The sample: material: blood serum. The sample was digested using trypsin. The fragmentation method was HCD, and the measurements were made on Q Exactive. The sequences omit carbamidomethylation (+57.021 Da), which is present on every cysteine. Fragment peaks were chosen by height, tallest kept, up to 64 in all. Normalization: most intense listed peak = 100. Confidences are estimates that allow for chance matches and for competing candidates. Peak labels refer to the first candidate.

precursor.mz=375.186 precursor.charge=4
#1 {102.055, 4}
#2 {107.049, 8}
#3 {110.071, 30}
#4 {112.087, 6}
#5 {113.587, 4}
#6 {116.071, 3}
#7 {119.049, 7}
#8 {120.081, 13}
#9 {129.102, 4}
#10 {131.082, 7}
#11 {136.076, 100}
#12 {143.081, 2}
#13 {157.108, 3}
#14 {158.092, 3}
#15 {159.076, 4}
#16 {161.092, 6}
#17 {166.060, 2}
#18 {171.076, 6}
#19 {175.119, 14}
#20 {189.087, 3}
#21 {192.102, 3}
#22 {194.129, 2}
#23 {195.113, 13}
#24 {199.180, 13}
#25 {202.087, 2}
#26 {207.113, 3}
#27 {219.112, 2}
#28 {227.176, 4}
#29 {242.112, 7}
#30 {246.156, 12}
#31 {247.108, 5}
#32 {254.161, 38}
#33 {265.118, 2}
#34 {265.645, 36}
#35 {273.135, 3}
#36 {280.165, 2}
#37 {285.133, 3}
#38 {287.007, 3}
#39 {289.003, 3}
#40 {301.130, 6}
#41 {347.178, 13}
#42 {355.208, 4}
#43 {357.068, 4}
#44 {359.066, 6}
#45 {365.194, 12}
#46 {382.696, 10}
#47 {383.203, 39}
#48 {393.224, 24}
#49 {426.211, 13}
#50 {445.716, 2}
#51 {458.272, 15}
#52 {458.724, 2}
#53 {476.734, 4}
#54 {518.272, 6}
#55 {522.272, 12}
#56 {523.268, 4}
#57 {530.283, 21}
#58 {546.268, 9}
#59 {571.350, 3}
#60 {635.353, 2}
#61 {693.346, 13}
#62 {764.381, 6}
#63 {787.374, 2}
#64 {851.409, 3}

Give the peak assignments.
y1 +R (175.119); y2 +A (246.156); y3 +F (393.224); y4 +H (530.283); y4(2+) (265.645); y5 +Y (693.346); y5(2+) (347.178); y6 +A (764.381); y6(2+) (382.696); y7 +S (851.409); y7(2+) (426.211); y8(2+) +T (476.734); b2 +RP (254.161); b3 +E (383.203); b4 +Y (546.268); y1-H2O (157.108); y1-NH3 (158.092); b3-H2O (365.194); b7-H2O (787.374); a3 (355.208); a4 (518.272); int. SA-CO (131.082); int. SA (159.076); int. TS-CO (161.092); int. TS-H2O (171.076); int. TS (189.087); int. FA (219.112); int. YT-H2O (247.108); int. YT (265.118); int. YH-CO (273.135); int. HF (285.133); int. YH (301.130); immonium E (102.055); immonium H (110.071); immonium R-NH3 (112.087); immonium F (120.081); immonium Y (136.076)

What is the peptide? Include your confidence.
RPEYTSAYHFAR
Confidence: high
Could also be: none found

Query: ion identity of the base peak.
m/z 136.076 is identified as immonium Y, representing the immonium ion of tyrosine.

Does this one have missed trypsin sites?
Zero.